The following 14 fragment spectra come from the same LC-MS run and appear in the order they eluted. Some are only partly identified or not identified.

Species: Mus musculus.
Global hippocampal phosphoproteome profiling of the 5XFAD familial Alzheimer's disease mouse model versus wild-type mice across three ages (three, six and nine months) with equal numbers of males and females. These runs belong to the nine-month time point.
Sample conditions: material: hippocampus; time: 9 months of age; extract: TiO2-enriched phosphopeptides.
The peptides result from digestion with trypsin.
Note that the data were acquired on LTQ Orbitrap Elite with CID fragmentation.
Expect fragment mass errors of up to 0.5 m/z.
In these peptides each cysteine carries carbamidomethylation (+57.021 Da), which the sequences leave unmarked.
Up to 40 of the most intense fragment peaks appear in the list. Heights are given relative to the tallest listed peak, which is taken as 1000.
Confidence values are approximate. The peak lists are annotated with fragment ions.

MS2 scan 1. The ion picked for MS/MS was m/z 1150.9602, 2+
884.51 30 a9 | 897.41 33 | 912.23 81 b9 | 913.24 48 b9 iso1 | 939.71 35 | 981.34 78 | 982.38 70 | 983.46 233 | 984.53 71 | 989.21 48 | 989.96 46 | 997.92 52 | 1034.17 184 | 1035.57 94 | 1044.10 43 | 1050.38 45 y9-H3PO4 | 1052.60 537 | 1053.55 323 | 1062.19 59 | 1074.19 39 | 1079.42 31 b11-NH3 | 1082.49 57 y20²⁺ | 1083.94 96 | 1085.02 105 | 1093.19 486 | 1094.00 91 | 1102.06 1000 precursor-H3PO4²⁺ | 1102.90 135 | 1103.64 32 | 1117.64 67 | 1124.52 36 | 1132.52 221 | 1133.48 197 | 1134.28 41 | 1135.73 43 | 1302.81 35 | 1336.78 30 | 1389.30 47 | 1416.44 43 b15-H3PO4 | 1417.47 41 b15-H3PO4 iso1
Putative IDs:
#1 HSTPSNSSNPSGPPS(+79.97)PNS(+79.97)PHR (0.70)
#2 HSTPSNSSNPS(+79.97)GPPSPNS(+79.97)PHR (0.05)
#3 other (0.25)

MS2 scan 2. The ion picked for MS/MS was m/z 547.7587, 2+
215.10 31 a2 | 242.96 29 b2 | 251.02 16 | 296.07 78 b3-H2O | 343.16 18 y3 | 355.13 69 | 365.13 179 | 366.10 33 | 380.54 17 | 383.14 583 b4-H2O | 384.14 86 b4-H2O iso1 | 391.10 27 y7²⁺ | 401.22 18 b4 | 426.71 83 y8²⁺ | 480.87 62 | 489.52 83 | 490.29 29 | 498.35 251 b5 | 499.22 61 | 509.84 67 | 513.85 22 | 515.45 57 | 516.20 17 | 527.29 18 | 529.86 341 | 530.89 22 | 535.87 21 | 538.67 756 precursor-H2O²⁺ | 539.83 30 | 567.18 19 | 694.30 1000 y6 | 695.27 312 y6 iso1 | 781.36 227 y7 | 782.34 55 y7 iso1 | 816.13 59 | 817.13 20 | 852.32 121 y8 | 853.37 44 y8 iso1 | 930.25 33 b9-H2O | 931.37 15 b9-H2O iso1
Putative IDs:
#1 EIASPSS(+79.97)PVK (0.90)
#2 EIASPS(+79.97)SPVK (0.05)
Modified residues: phosphorylation on S7
Error: -2.6 ppm
From protein: Ankyrin-2 (Ank2, Q8C8R3)
Stretches of unproven order: E1-I2, S6-S7, P8-K10

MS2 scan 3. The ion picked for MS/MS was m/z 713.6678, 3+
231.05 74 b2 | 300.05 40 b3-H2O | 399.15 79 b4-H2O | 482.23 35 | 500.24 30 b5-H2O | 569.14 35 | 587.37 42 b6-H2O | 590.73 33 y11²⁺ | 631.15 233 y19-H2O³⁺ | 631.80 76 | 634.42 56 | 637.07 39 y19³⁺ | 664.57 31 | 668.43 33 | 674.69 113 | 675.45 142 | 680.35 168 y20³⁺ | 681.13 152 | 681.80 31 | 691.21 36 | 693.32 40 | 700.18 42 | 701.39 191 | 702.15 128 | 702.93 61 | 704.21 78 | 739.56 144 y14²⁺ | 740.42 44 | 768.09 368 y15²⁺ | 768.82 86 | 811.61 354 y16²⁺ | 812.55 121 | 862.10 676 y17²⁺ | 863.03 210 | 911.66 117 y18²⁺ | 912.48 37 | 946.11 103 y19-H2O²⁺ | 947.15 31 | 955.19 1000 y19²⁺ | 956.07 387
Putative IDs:
#1 TESVTSGPLSPEGSPSKS(+79.97)PSK (0.35)
#2 TESVTSGPLSPEGS(+79.97)PSKSPSK (0.30)
#3 TESVTSGPLSPEGSPSKSPS(+79.97)K (0.10)
#4 TESVTSGPLSPEGSPS(+79.97)KSPSK (0.05)
#5 other (0.20)
From protein: Beta-adducin (Add2, Q9QYB8)

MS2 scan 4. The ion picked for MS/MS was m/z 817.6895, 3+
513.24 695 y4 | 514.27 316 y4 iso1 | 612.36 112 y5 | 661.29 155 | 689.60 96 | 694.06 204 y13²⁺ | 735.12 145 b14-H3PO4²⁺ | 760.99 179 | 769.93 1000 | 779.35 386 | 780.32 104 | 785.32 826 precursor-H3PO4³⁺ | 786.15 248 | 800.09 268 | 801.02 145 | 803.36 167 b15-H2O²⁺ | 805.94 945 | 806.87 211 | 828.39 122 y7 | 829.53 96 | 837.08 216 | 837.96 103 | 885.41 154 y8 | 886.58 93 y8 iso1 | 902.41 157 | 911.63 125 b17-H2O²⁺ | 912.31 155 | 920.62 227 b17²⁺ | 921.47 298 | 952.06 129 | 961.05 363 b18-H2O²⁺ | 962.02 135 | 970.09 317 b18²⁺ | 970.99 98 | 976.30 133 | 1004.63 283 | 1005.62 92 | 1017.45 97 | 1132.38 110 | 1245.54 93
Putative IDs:
#1 SVSESHT(+79.97)PCPSESTGDTVPLQR (0.30)
#2 S(+79.97)VSESHTPCPSESTGDTVPLQR (0.25)
#3 SVS(+79.97)ESHTPCPSESTGDTVPLQR (0.15)
#4 SVSES(+79.97)HTPCPSESTGDTVPLQR (0.15)
#5 other (0.15)
From protein: TBC1 domain family member 22A (Tbc1d22a, Q8R5A6)

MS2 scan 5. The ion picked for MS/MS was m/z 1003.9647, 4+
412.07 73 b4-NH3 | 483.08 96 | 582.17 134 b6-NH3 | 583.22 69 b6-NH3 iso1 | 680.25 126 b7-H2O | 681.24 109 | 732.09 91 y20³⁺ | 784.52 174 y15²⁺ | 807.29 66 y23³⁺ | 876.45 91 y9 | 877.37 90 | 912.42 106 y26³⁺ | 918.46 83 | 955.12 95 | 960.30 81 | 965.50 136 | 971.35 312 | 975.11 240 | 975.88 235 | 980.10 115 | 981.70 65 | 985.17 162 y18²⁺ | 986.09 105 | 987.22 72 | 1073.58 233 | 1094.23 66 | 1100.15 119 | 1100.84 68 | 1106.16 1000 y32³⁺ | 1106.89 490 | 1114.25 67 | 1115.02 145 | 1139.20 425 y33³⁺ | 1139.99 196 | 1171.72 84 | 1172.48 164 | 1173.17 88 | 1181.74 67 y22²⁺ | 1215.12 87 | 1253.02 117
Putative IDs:
#1 QENGAVVPLQAGDGEEGPAPQPHS(+79.97)PPSTKT(+79.97)PPANGAPPR (0.50)
#2 QENGAVVPLQAGDGEEGPAPQPHS(+79.97)PPS(+79.97)TKTPPANGAPPR (0.20)
#3 QENGAVVPLQAGDGEEGPAPQPHS(+79.97)PPST(+79.97)KTPPANGAPPR (0.10)
#4 other (0.20)

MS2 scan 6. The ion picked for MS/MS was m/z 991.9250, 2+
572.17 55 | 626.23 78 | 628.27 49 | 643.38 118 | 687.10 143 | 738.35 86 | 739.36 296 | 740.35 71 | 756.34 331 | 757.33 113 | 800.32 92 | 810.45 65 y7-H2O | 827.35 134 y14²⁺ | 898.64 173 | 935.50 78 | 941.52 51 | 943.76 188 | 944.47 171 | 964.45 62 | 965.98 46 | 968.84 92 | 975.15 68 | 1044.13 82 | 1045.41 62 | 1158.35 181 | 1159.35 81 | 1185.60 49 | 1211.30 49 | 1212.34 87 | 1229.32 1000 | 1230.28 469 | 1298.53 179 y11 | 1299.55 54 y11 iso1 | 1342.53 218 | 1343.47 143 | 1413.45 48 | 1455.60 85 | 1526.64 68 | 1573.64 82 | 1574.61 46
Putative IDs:
#1 (-17.03)-QMSEPEEELVTSTT(+79.97)PNK (0.40)
#2 FYGKNSSYAHGGLDS(+79.97)NGK picked at isotope +1 (0.15)
#3 (-17.03)-QMSEPEEELVTST(+79.97)TPNK (0.05)
#4 (-17.03)-QMSEPEEELVTS(+79.97)TTPNK (0.05)
#5 other (0.35)

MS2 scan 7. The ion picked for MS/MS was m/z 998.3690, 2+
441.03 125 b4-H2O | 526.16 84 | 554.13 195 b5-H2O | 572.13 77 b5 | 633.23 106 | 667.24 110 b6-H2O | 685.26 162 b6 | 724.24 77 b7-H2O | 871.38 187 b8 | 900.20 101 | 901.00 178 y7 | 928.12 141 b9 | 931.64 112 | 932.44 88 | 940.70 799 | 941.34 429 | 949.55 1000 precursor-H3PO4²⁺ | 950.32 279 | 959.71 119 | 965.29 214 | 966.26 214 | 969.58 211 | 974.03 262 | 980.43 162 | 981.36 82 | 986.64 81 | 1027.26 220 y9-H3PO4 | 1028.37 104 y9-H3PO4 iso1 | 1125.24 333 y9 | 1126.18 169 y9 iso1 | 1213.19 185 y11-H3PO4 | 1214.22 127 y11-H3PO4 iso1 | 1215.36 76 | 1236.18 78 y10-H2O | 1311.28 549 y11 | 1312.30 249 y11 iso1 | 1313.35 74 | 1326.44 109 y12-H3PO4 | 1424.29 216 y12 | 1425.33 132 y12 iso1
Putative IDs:
#1 EVDDILGEGS(+79.97)DDS(+79.97)DIEK (0.90)
Modified residues: phosphorylation on S10 and phosphorylation on S13
Error: -2.4 ppm
From protein: RNA polymerase II subunit A C-terminal domain phosphatase (Ctdp1, Q7TSG2)
Stretches of unproven order: E1-I5, G7-E8, D11-K17

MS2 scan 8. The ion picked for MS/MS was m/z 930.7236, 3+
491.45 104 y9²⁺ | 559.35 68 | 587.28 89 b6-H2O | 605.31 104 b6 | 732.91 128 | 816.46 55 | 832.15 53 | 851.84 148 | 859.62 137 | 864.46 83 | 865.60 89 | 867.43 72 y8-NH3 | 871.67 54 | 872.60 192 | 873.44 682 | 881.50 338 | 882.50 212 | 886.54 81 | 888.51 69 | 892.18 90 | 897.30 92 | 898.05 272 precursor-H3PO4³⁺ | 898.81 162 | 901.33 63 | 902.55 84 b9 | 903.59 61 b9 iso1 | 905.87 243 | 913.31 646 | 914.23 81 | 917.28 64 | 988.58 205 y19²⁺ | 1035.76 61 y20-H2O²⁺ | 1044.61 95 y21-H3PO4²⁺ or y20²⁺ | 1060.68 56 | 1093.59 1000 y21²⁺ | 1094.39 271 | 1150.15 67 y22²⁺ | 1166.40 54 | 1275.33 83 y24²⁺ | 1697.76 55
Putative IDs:
#1 GAIYSIPISEDGGGGSS(+79.97)T(+79.97)PEDPAEAPR (0.30)
#2 GAIYSIPISEDGGGGS(+79.97)ST(+79.97)PEDPAEAPR (0.25)
#3 GAIYSIPIS(+79.97)EDGGGGSST(+79.97)PEDPAEAPR (0.15)
#4 GAIYSIPISEDGGGGS(+79.97)S(+79.97)TPEDPAEAPR (0.10)
#5 other (0.20)

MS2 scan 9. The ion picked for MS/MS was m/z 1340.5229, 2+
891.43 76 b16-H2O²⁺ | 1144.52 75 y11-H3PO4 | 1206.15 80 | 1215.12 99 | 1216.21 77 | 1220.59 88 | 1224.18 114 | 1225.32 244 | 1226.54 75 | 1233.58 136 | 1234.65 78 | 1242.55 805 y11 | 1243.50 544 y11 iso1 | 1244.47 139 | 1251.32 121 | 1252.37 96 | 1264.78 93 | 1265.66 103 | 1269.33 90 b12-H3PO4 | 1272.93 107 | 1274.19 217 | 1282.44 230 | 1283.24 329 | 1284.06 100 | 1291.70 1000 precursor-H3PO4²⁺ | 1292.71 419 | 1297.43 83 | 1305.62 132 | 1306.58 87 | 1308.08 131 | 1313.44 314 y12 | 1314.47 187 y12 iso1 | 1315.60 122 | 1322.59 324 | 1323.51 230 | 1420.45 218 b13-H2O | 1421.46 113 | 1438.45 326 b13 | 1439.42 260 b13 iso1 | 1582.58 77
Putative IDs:
#1 EKEPAEGNES(+79.97)SEAPS(+79.97)PVNAMNSFV (0.20)
#2 EKEPAEGNES(+79.97)SEAPSPVNAMNS(+79.97)FV (0.15)
#3 EKEPAEGNESS(+79.97)EAPS(+79.97)PVNAMNSFV (0.10)
#4 EKEPAEGNESS(+79.97)EAPSPVNAMNS(+79.97)FV (0.10)
#5 other (0.45)

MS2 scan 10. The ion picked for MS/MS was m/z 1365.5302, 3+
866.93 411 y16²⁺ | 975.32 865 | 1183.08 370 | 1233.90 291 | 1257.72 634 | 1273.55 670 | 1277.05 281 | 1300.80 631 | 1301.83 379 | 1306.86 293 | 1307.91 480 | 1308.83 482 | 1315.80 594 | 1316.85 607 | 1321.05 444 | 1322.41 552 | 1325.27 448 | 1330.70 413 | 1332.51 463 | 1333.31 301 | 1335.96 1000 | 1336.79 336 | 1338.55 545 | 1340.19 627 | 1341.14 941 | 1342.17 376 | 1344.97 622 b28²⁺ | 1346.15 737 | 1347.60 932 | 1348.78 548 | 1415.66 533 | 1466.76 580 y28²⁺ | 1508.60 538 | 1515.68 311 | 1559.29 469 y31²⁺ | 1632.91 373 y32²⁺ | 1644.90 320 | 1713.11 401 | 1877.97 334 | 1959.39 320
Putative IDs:
#1 DAEEALDSFGGAPLDNSADDADADGPGDS(+79.97)GDGEDELEM(+15.99)TK (0.25)
#2 DAEEALDSFGGAPLDNS(+79.97)ADDADADGPGDSGDGEDELEM(+15.99)TK (0.15)
#3 DAEEALDSFGGAPLDNSADDADADGPGDSGDGEDELEM(+15.99)T(+79.97)K (0.10)
#4 DAEEALDS(+79.97)FGGAPLDNSADDADADGPGDSGDGEDELEM(+15.99)TK (0.05)
#5 other (0.45)

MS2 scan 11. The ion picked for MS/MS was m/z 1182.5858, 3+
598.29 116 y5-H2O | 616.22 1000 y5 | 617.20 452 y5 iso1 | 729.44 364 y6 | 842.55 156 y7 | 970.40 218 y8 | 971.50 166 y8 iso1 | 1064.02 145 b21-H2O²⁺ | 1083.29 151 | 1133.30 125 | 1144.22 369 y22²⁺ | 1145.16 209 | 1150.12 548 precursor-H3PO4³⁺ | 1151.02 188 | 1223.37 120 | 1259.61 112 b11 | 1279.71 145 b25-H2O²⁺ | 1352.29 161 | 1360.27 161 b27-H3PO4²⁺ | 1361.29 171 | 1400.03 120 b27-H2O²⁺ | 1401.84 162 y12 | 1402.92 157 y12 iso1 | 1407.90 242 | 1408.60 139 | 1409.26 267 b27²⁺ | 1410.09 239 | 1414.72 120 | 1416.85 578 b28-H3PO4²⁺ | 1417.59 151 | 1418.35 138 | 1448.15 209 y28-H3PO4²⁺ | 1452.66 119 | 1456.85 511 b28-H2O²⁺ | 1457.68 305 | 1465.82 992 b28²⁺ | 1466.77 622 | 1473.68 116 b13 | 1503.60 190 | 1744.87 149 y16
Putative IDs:
#1 VPLSRS(+79.97)PQAQDTLGSLAGGQTGCTIQLLPEQDK (0.55)
#2 VPLSRSPQAQDTLGS(+79.97)LAGGQTGCTIQLLPEQDK (0.15)
#3 VPLS(+79.97)RSPQAQDTLGSLAGGQTGCTIQLLPEQDK (0.10)
#4 other (0.20)
From protein: Microtubule-associated protein 1A (Map1a, Q9QYR6)

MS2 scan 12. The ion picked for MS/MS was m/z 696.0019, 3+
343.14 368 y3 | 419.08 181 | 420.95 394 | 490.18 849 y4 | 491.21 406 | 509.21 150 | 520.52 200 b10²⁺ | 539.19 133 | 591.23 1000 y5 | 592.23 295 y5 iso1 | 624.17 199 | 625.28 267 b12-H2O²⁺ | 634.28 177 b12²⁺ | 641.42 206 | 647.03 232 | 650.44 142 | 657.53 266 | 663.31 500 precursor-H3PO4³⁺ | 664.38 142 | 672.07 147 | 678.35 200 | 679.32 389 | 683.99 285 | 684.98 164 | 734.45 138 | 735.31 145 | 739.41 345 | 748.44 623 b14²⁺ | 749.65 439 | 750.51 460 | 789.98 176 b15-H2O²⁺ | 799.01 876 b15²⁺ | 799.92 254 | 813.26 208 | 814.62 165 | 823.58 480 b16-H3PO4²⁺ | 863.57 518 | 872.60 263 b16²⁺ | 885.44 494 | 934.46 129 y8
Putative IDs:
#1 KGSIS(+79.97)DGSNILDEVTFPAR (0.35)
#2 KGS(+79.97)ISDGSNILDEVTFPAR (0.35)
#3 KGSISDGS(+79.97)NILDEVTFPAR (0.20)
From protein: Membrane protein MLC1 (Mlc1, Q8VHK5)

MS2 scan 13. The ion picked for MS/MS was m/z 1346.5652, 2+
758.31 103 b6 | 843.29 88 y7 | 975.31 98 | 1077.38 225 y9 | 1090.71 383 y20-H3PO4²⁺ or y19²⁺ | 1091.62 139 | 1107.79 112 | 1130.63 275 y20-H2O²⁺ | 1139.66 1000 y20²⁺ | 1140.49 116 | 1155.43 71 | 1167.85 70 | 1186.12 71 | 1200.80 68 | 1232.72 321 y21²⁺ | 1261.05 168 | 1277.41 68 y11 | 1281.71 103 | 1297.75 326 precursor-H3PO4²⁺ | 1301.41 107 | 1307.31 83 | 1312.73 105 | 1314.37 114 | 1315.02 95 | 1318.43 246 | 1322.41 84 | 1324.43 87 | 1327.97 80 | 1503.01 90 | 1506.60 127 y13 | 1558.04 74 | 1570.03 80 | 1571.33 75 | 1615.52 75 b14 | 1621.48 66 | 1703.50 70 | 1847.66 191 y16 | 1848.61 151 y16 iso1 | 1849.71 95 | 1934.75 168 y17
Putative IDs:
#1 DLWPM(+15.99)VSPEDTQSLSFSEES(+79.97)PSK (0.65)
#2 DLWPM(+15.99)VSPEDTQSLSFSEESPS(+79.97)K (0.15)
#3 DLWPM(+15.99)VSPEDTQSLSFS(+79.97)EESPSK (0.10)
From protein: Microtubule-associated protein 1A (Map1a, Q9QYR6)

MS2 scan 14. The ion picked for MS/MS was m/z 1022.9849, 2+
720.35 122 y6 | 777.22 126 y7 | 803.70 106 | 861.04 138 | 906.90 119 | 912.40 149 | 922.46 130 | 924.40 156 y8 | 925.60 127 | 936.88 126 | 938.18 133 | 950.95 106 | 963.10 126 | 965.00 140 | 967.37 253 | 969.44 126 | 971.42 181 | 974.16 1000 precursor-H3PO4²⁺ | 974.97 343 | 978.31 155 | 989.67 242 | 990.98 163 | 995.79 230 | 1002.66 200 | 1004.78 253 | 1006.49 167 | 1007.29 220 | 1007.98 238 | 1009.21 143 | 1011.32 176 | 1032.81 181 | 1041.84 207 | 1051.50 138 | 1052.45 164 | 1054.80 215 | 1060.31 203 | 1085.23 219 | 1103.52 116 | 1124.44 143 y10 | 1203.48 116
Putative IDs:
#1 LPS(+79.97)ISDLDSIFGPVLS(+79.97)PK (0.60)
#2 LPSIS(+79.97)DLDSIFGPVLS(+79.97)PK (0.30)
#3 other (0.10)
From protein: SH3-containing GRB2-like protein 3-interacting protein 1 (Sgip1, Q8VD37)